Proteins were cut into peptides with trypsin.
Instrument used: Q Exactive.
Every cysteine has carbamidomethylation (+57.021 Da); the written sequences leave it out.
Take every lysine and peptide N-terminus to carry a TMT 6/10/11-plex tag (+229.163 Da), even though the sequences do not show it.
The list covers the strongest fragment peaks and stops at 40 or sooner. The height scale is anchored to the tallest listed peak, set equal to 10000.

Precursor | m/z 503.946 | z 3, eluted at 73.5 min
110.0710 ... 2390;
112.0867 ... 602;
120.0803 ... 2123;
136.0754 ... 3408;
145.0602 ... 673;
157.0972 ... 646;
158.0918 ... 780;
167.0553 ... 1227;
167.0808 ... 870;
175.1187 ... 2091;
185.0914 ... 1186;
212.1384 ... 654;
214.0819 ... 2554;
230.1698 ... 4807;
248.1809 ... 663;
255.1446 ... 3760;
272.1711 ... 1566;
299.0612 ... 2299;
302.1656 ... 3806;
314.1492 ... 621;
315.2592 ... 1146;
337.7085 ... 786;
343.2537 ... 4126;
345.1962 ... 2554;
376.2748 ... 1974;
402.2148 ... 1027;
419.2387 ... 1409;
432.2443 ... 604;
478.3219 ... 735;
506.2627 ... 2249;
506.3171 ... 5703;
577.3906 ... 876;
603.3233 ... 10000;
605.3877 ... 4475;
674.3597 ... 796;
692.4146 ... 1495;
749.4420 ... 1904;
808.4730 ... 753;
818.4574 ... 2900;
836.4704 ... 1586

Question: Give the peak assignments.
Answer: 175.1187 (y1+ +R), 272.1711 (y2+ +P), 419.2387 (y3+ +F), 603.3233 (y5+ +PS), 302.1656 (y5++), 674.3597 (y6+ +A), 343.2537 (b1+ +I), 506.3171 (b2+ +Y), 605.3877 (b3+ +V), 692.4146 (b4+ +S), 749.4420 (b5+ +G), 836.4704 (b6+ +S), 158.0918 (y1-NH3+), 255.1446 (y2-NH3+), 402.2148 (y3-NH3+), 818.4574 (b6-H2O+), 315.2592 (a1+), 478.3219 (a2+), 577.3906 (a3+), 808.4730 (a6+), 145.0602 (internal SG), 157.0972 (internal PS-CO), 167.0808 (internal PS-H2O), 185.0914 (internal PS), 112.0867 (imm. R-NH3), 120.0803 (imm. F), 136.0754 (imm. Y), 230.1698 (cleaved tag)

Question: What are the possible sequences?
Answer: {"IYVSGSAPSFPR": 0.99}

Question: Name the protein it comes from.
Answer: Vitronectin (VTN, Q3ZBS7), residues 350 to 361.

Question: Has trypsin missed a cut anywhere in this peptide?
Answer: Count: 0.